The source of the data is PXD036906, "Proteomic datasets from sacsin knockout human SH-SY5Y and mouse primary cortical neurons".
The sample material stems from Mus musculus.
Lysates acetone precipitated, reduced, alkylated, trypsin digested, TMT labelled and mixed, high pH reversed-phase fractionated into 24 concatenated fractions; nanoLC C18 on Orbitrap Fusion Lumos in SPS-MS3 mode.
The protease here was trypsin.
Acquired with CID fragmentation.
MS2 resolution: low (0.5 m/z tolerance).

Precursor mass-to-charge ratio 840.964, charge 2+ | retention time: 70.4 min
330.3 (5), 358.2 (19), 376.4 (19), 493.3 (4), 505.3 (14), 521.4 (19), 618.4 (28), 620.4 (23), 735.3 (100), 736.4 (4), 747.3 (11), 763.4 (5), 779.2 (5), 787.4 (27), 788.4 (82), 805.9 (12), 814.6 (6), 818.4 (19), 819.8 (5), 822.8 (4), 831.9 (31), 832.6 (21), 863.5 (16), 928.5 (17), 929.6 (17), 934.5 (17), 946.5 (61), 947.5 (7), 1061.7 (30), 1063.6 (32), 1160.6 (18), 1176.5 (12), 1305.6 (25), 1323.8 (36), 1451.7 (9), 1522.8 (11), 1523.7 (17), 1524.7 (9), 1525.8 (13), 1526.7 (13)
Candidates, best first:
- [TMT6plex]-QYVDQAELEK[TMT6plex] | 0.99
Molecular formula: C69[13C]8H123N15[15N]2O24
Calculated mass: 1679.9136 Da
Bonds covered: 9 of 9
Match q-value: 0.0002
Source protein: Hydroxymethylglutaryl-CoA synthase, cytoplasmic (Hmgcs1, Q8JZK9)
Organism: Mus musculus
Peptide ends: one end was not made by the enzyme
Order not fixed by the main ion series: none
Fragment annotation: 330.3 -> a(1); 358.2 -> b(1); 376.4 -> y(1); 493.3 -> a(2); 505.3 -> y(2); 521.4 -> b(2); 618.4 -> y(3); 620.4 -> b(3); 735.3 -> b(4); 736.4 -> b(4)+i; 747.3 -> y(4); 818.4 -> y(5); 831.9 -> prec-H2O(2+); 863.5 -> b(5); 928.5 -> y(6)-H2O; 934.5 -> b(6); 946.5 -> y(6); 947.5 -> y(6)+i; 1061.7 -> y(7); 1063.6 -> b(7); 1160.6 -> y(8); 1176.5 -> b(8); 1305.6 -> b(9); 1323.8 -> y(9)